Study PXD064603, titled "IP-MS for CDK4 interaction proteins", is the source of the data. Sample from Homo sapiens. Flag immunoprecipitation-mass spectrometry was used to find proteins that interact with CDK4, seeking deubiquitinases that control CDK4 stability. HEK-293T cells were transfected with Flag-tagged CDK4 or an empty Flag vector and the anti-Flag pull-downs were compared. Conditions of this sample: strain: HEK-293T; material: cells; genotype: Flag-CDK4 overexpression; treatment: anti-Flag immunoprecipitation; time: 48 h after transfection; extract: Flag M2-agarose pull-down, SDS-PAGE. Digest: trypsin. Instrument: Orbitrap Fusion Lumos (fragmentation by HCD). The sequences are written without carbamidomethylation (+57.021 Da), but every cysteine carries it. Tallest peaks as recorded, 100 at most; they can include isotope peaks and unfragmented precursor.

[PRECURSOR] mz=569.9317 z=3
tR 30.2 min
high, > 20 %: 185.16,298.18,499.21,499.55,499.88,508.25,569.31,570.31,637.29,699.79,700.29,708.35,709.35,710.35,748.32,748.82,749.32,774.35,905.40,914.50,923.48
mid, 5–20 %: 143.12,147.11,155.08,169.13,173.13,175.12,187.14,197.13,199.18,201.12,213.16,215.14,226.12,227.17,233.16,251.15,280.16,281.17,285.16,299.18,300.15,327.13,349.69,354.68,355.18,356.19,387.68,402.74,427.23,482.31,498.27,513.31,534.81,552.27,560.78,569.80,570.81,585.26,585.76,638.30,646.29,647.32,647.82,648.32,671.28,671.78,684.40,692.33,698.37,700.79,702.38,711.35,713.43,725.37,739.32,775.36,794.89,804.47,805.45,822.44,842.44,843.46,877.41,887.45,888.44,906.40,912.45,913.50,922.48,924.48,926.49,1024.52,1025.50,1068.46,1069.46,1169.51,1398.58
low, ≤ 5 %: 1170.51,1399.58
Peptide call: VLPGGDTYMHEGFER (99%)
PTMs: none; Calculated mass: 1706.7723 Da; Cleavages seen: 11 of 14; Source protein: Anthrax toxin receptor 1 (ANTXR1, Q9H6X2); Organism: Homo sapiens; Observed mass: 1706.773 Da
Peak annotations: 175.12: y1 | 185.16: a2 | 213.16: b2 | 226.12: y3^2+ | 327.13: internal PGGD | 387.68: y6^2+ | 499.21: y13^3+ | 499.55: y13^3+ M+1 | 499.88: y13^3+ M+2 | 508.25: y4 | 585.26: y9^2+ | 585.76: y9^2+ M+1 | 637.29: y5 | 638.30: y5 M+1 | 671.28: y11^2+ | 671.78: y11^2+ M+1 | 699.79: y12^2+ | 700.29: y12^2+ M+1 | 700.79: y12^2+ M+2 | 739.32: y13-H2O^2+ | 748.32: y13^2+ | 748.82: y13^2+ M+1 | 749.32: y13^2+ M+2 | 774.35: y6 | 775.36: y6 M+1 | 905.40: y7 | 906.40: y7 M+1 | 1068.46: y8 | 1069.46: y8 M+1 | 1169.51: y9 | 1170.51: y9 M+1 | 1398.58: y12 | 1399.58: y12 M+1